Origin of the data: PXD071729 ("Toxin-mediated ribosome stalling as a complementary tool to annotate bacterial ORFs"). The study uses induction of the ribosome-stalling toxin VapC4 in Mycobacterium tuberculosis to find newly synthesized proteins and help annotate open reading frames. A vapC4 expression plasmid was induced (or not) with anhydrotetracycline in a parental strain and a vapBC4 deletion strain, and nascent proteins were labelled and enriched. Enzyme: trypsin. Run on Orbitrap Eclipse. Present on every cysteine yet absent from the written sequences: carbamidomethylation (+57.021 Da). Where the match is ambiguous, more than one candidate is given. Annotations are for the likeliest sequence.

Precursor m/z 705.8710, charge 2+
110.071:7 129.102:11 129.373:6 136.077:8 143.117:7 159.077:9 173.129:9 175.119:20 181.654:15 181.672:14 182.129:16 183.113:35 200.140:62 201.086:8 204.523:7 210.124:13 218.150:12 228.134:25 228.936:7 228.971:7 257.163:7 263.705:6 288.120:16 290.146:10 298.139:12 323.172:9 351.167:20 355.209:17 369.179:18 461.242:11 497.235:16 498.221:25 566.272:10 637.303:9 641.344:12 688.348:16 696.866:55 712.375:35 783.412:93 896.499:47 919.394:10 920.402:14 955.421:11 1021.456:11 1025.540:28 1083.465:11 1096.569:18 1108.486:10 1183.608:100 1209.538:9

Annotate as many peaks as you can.
218.150 y2 +AK, 355.209 y3 +H, 712.375 y7, 783.412 y8 +A, 896.499 y9 +I, 1025.540 y10 +E, 1096.569 y11 +A, 1183.608 y12 +S, 228.134 b2 +QV, 129.102 y1-H2O, 210.124 b2-H2O, 298.139 b3-NH3, 369.179 b4-NH3, 497.235 b5-H2O, 498.221 b5-NH3, 200.140 a2, 696.866 precursor-H2O^2, 159.077 internal SA, 201.086 internal AE, 288.120 internal SAE, 110.071 immonium H

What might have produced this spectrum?
QVSAEIAAQSAHAK - near certain

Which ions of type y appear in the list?
y2, y3, y7, y8, y9, y10, y11 and y12.